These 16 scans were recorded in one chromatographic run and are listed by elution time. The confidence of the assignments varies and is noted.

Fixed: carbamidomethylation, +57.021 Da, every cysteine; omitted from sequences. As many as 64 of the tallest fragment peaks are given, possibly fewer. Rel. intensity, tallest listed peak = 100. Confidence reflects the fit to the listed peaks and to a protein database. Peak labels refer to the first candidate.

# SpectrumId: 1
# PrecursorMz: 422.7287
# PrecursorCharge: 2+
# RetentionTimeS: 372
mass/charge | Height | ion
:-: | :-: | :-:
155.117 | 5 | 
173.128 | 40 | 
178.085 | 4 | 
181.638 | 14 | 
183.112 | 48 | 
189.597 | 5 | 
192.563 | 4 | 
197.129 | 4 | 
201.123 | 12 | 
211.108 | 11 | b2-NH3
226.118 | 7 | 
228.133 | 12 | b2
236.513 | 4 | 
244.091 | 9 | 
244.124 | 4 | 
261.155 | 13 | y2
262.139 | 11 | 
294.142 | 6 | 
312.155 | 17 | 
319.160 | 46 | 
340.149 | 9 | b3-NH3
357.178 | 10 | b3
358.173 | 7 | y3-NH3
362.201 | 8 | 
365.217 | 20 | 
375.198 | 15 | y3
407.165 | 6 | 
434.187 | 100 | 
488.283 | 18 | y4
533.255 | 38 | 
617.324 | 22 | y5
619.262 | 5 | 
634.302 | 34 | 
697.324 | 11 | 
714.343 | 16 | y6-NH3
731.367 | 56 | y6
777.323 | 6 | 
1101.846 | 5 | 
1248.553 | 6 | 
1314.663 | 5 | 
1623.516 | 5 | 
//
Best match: INELNNK (0.99)

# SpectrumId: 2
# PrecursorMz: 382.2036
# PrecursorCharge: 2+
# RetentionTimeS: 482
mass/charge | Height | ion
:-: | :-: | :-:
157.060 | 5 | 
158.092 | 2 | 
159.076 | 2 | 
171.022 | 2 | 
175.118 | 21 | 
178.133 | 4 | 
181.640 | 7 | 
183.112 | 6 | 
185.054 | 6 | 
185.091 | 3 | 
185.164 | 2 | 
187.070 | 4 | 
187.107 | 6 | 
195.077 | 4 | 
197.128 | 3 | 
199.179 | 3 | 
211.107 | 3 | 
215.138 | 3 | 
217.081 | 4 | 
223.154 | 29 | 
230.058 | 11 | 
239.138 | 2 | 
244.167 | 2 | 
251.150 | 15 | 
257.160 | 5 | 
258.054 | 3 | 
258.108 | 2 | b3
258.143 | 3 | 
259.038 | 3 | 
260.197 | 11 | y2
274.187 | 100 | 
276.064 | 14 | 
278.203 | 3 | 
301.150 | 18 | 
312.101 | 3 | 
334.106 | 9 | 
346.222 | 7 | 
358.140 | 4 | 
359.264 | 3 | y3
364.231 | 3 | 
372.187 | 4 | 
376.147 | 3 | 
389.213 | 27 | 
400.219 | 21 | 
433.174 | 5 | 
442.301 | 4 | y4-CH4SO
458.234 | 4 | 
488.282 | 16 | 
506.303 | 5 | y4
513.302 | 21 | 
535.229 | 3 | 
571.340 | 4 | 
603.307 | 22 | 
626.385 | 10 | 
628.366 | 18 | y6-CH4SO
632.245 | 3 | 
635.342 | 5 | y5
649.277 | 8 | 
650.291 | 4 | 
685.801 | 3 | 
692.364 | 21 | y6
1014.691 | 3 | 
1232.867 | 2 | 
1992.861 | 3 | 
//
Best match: AGEM[+15.9949]VLK (0.90)

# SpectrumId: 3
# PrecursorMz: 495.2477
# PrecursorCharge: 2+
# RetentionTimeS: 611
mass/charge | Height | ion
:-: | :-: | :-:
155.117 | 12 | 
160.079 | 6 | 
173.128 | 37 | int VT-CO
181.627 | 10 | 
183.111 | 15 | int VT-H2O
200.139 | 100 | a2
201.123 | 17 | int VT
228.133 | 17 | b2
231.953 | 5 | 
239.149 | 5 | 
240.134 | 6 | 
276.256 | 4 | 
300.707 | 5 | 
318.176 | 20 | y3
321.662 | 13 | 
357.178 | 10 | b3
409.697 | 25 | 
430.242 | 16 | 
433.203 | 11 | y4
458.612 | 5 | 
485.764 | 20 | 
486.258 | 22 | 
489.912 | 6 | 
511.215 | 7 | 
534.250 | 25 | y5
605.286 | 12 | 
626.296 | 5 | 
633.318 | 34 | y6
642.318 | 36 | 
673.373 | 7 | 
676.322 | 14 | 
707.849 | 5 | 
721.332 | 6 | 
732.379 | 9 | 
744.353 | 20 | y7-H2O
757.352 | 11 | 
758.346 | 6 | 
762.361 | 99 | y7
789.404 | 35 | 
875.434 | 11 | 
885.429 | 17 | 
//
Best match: NIEVTDGNK (0.99)

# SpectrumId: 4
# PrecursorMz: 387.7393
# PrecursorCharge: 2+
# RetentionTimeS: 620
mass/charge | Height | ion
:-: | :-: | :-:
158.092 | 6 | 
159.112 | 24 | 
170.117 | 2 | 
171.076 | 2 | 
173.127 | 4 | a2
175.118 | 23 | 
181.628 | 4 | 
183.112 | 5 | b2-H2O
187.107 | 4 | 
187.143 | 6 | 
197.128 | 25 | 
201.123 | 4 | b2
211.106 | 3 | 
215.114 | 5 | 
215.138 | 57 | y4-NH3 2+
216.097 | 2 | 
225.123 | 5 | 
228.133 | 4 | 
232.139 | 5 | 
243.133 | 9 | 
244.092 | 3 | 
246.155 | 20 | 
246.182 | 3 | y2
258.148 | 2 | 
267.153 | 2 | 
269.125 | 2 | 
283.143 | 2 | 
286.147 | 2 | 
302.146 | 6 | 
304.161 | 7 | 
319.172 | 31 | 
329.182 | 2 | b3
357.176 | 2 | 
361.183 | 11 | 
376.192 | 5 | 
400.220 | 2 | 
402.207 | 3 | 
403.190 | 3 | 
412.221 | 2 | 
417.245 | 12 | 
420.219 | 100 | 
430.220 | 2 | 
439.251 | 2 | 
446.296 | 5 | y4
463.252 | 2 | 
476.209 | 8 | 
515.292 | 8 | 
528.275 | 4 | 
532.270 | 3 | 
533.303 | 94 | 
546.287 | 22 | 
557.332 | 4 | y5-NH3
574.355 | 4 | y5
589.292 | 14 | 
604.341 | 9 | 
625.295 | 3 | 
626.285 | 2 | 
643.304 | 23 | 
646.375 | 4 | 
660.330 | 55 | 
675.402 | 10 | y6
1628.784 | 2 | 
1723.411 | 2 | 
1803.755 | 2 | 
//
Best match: VTQSLVK (0.65)

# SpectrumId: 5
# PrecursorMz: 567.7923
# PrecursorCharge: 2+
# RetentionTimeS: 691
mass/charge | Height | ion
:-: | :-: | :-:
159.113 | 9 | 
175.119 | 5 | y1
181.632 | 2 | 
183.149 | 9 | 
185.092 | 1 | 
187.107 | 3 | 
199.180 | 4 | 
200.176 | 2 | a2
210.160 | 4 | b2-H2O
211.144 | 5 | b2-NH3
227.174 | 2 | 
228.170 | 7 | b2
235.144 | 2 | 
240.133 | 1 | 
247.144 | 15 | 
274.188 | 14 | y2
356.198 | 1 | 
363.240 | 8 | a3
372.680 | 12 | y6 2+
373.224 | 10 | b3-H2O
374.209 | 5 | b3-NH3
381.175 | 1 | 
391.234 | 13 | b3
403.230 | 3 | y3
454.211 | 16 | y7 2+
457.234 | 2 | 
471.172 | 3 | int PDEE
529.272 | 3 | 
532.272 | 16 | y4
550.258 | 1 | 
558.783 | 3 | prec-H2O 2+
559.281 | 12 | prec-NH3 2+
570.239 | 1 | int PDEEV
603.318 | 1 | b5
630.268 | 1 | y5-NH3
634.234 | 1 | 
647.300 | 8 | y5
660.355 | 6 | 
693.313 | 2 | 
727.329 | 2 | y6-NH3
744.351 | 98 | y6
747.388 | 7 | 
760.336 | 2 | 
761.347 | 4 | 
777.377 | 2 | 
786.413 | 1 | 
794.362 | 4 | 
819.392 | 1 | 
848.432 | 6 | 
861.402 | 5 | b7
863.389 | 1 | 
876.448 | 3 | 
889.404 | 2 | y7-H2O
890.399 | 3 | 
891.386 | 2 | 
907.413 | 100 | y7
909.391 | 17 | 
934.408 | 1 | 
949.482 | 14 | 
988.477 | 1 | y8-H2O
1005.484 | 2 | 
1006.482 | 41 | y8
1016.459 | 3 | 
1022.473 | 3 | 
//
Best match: KVYPDEEVR (0.99)

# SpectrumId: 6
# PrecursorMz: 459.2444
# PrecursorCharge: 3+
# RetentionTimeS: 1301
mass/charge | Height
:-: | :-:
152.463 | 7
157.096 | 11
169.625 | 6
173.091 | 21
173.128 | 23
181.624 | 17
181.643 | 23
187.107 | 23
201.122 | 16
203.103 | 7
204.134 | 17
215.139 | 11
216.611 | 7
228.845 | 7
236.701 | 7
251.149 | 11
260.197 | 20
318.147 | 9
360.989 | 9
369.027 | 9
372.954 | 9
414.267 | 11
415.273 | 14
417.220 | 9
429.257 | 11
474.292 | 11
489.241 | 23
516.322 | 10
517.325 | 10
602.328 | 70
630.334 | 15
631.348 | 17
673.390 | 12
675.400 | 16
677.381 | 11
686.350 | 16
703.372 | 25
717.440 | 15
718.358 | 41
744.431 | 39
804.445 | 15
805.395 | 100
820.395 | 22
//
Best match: unassigned

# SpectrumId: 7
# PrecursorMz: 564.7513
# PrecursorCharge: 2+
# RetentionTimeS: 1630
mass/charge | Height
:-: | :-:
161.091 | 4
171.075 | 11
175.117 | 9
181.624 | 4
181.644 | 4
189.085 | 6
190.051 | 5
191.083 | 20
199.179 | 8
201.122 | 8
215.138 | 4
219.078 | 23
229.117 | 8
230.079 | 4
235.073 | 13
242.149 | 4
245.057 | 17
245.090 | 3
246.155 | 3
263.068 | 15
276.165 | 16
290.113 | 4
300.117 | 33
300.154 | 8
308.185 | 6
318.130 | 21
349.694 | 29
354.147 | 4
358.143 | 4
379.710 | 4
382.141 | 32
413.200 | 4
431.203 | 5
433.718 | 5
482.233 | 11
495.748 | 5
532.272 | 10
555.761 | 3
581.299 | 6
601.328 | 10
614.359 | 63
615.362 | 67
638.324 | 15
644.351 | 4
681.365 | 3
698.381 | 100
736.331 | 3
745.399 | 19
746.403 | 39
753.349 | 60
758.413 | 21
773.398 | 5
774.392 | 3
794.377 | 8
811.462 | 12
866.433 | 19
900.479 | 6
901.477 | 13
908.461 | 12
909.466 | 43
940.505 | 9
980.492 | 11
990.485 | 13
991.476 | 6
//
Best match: none found
Seems to contain ions of: STELPPIDTR (2+, m/z 564.80): y1 175.117, b2 189.085, y2 276.165, b3 318.130, y5 601.328, y6 698.381, y7 811.462, y8 940.505

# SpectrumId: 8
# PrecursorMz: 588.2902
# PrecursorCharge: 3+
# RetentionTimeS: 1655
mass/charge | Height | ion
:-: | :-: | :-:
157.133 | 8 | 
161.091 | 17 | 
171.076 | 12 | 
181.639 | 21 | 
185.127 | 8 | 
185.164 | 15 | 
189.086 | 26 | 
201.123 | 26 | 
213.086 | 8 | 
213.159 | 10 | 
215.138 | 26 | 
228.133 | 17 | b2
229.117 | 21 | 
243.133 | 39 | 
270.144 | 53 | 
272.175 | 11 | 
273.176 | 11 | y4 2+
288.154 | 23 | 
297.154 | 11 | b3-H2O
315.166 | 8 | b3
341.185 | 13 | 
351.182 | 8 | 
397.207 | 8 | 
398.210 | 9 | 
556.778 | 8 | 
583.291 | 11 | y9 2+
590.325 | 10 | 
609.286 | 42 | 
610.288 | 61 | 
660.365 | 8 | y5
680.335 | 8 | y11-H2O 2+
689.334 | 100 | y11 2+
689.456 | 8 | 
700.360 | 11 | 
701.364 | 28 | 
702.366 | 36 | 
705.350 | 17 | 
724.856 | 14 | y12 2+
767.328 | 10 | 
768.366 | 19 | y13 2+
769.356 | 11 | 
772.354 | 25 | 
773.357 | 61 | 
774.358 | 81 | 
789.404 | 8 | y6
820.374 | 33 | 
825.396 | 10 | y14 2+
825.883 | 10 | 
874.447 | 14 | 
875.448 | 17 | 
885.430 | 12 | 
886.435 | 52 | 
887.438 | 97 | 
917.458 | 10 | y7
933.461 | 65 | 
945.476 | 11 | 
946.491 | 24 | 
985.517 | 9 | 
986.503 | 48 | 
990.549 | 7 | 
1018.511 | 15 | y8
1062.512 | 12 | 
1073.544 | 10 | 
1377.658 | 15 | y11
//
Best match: INSAPDFTQEDELRK (0.99)
Apparently also in the isolation window: TSVLYPDSYK (2+, m/z 586.79): b2 189.086, b3 288.154, y3 397.207, y5 609.286, y7 885.430

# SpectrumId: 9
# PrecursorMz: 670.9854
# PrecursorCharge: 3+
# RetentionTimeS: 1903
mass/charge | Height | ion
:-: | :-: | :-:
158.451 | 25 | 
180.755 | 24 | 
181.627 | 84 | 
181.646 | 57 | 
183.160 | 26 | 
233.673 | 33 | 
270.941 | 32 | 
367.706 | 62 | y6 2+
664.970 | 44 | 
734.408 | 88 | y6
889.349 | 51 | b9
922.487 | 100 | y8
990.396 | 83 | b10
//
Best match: KGDEESGADTVTSPITFEK (0.60)

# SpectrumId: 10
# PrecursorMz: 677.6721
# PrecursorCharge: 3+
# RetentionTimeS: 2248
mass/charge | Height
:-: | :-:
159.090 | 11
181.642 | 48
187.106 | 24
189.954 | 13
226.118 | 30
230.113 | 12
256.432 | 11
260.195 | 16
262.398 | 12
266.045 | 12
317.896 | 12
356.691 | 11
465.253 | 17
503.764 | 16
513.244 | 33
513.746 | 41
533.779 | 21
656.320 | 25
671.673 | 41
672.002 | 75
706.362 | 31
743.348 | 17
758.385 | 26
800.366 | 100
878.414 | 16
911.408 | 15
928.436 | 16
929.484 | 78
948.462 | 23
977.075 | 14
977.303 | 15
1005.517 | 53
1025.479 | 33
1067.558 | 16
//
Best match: not identified

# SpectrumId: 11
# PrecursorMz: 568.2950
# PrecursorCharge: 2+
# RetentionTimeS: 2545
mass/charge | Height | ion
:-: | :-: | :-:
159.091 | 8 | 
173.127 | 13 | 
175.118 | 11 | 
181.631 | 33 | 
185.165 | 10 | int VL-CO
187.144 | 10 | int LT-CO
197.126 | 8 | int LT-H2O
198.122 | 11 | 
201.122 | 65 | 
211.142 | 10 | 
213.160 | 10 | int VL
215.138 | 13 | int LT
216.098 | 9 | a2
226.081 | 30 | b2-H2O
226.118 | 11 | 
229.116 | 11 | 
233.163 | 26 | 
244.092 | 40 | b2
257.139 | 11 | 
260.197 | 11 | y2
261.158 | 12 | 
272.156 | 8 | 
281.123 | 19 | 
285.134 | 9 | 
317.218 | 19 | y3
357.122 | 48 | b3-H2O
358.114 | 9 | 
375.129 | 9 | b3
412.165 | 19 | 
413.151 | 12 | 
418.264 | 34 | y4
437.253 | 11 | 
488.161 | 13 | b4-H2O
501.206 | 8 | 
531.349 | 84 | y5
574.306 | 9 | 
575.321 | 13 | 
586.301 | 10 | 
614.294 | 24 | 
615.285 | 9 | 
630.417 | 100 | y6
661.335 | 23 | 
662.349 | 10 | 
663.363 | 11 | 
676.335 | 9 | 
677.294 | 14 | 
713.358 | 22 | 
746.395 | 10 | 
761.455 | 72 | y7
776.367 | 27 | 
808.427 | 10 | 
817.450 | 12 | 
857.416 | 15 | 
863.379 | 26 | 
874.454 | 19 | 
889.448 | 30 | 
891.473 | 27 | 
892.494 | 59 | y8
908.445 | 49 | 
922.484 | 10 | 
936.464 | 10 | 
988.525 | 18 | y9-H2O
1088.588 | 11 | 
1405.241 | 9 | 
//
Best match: ENMMVLTGLK (0.99)

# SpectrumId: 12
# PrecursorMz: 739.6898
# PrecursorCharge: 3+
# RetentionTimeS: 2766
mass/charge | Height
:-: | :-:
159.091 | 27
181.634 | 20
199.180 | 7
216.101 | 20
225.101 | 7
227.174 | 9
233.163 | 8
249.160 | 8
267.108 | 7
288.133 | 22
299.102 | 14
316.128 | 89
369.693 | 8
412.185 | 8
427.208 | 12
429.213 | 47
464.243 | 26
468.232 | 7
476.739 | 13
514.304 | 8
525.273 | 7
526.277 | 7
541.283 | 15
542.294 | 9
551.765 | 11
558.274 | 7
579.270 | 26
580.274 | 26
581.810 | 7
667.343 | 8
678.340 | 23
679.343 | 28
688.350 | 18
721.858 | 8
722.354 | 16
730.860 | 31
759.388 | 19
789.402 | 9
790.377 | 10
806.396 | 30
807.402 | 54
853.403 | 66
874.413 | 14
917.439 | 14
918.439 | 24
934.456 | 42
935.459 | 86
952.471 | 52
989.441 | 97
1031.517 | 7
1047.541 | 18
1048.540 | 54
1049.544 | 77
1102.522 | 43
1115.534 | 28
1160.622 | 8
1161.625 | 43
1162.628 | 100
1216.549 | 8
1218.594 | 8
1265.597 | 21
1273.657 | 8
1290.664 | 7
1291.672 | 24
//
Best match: no confident match
Seems to contain ions of: WELLQQVDTSTR (2+, m/z 738.37): b2 316.128, b3 429.213, y4 464.243, b4 542.294, y5 579.270, y6 678.340, y7 806.396, y8 934.456, y9 1047.541, y10 1160.622

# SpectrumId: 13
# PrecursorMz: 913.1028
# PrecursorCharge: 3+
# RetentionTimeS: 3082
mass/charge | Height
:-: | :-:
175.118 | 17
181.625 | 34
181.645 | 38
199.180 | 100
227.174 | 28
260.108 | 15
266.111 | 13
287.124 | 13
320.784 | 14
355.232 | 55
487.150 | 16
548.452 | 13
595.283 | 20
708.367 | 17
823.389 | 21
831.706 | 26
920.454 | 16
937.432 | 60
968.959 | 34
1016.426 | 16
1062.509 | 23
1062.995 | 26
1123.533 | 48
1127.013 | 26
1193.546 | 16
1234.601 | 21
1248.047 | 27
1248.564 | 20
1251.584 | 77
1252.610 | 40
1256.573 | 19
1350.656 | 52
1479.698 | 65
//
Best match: no confident match

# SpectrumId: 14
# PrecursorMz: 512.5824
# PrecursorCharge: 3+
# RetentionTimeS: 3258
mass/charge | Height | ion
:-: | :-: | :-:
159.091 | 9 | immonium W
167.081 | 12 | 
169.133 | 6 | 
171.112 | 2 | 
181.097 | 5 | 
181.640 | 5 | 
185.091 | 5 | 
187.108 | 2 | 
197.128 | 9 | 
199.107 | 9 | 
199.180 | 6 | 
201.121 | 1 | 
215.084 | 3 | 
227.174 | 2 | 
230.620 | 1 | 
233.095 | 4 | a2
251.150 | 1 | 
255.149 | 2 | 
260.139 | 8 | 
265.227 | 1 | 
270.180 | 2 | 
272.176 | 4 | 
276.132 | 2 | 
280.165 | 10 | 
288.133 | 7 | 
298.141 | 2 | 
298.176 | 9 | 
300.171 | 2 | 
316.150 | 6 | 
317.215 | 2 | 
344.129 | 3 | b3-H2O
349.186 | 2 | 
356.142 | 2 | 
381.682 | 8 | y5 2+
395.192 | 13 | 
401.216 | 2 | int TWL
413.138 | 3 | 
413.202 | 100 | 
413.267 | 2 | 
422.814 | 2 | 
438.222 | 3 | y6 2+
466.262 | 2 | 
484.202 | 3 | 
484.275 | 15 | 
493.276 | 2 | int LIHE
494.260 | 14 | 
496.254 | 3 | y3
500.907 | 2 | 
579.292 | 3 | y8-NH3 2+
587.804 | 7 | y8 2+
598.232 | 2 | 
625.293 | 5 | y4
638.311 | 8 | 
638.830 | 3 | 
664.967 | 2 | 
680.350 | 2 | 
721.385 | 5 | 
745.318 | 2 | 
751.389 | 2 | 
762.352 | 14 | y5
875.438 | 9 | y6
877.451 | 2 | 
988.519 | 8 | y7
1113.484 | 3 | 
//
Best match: EMTWLIHEWYK (0.99)

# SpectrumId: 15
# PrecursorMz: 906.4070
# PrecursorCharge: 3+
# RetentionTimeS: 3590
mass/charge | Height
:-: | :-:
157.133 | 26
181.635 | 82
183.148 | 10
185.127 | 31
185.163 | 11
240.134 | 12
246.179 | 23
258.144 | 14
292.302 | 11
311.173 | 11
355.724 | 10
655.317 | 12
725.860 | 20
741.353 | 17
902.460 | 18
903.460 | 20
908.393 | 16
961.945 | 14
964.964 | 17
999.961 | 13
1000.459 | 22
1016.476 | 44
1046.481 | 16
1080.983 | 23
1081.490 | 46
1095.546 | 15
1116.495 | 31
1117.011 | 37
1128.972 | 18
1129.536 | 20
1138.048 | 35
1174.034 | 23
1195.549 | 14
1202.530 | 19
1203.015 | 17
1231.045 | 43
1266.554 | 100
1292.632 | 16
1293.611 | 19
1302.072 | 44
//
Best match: no confident match

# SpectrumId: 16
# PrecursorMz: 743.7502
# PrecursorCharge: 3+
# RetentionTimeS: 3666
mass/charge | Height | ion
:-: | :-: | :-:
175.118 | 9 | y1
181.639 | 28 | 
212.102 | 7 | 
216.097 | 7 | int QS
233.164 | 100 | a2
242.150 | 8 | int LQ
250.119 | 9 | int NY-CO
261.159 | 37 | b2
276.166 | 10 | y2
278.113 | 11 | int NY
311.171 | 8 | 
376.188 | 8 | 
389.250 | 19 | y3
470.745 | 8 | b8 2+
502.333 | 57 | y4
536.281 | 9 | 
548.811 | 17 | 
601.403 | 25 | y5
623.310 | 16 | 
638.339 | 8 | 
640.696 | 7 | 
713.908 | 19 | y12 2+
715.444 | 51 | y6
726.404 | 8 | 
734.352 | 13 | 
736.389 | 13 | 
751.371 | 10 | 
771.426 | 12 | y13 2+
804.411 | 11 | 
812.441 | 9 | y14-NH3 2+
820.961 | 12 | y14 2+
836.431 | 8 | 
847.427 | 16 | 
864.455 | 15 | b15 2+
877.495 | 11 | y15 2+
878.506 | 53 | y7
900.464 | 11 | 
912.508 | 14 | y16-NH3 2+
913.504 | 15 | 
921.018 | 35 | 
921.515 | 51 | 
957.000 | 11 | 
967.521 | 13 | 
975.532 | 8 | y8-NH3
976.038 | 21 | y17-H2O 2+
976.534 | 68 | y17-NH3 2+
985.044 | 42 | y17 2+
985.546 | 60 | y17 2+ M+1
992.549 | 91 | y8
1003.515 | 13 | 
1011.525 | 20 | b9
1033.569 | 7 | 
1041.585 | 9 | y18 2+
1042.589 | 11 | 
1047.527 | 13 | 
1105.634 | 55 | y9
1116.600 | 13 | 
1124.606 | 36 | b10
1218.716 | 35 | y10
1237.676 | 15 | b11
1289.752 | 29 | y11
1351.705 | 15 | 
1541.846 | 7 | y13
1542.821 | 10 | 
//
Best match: FLQSIVDHALINYNVLITR (0.99)

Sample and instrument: Derived from Saccharomyces cerevisiae. The study asks which proteins, especially retromer cargoes, accumulate in the vacuole when the retromer subunit Vps35 is missing. Vacuoles were isolated from wild-type and vps35 deletion budding yeast grown to stationary phase and compared by label-free proteomics. The sample: strain: BY4741; material: isolated vacuoles; genotype: vps35 deletion; time: stationary phase. Digestion was done with trypsin. How were the spectra acquired? On Orbitrap Eclipse, using HCD.